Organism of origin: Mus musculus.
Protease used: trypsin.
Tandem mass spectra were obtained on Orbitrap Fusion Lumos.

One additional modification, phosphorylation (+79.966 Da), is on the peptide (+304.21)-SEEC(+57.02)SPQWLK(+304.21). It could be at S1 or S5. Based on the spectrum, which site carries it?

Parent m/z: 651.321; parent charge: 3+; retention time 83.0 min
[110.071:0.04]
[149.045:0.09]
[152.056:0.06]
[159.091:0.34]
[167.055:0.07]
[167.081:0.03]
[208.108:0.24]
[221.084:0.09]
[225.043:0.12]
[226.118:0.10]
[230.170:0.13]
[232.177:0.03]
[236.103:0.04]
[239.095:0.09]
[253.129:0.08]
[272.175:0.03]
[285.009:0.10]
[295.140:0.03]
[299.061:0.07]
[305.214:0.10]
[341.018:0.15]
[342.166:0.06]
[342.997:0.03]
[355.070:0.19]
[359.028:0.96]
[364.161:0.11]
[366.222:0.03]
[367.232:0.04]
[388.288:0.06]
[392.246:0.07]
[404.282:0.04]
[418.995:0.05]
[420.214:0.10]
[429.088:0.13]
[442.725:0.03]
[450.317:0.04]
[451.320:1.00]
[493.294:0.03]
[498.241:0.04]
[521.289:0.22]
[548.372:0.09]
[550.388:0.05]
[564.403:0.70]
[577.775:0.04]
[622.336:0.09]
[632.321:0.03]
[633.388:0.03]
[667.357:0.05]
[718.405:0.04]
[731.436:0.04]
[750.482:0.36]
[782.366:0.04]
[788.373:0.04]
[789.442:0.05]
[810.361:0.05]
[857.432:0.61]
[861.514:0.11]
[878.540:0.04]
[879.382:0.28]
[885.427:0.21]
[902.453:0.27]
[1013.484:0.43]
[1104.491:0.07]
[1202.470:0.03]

It is on S5, making the peptide (+304.21)-SEEC(+57.02)S(+79.97)PQWLK(+304.21). Modification at S5 explains b1 at 392.246, b2 at 521.289 and b4 at 810.361; modification at S1 does not.

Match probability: 99%
Peak annotations: y1 (451.320), y2 (564.403), y3 (750.482), immonium W (159.091), b5-98 (879.382), b2 (521.289), y4-17 (861.514), whole tag (305.214), a3 (622.336), b7-98 (1104.491), b1 (392.246), b4 (810.361), y3-17(2+) (367.232), a4 (782.366), y4 (878.540), b3-18 (632.321), b7 (1202.470), a2 (493.294)